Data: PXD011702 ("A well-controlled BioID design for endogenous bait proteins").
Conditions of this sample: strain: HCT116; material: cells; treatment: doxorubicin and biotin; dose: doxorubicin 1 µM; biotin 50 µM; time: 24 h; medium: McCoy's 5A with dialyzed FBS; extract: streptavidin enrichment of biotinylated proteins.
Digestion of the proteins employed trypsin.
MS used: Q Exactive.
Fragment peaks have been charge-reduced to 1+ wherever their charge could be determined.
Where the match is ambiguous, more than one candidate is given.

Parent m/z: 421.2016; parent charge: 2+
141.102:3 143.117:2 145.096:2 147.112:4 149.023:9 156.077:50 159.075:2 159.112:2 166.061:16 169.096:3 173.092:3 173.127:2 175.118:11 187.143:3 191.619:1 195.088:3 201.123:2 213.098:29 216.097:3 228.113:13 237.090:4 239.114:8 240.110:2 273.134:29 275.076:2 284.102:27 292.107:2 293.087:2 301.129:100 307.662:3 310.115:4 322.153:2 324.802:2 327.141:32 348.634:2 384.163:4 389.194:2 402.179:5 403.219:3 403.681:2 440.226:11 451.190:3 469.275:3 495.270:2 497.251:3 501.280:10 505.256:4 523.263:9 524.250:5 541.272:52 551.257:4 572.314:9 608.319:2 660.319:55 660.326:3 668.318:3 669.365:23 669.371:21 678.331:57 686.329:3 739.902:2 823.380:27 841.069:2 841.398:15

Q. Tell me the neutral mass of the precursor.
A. The m/z less the proton mass (1.00728), all multiplied by 2, is 840.389 Da.

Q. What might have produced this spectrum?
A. YHTINGH - 99%

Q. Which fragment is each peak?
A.
301.129,b(2)
678.331,y(6)
660.319,y(6)-18
541.272,y(5)
156.077,y(1)
327.141,y(3)
213.098,y(2)
273.134,a(2)
841.398,p
440.226,y(4)
523.263,y(5)-18
239.114,HT internal
402.179,b(3)
524.250,y(5)-17
310.115,y(3)-17
384.163,b(3)-18
686.329,b(6)
195.088,y(2)-18
668.318,b(6)-18
497.251,b(4)-18

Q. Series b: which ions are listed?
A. b2, b3 and b6.

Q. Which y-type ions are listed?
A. y1, y2, y3, y4, y5 and y6.

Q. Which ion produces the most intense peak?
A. m/z 301.129 is identified as b(2), representing the first 2 residues (YH), charge 1+.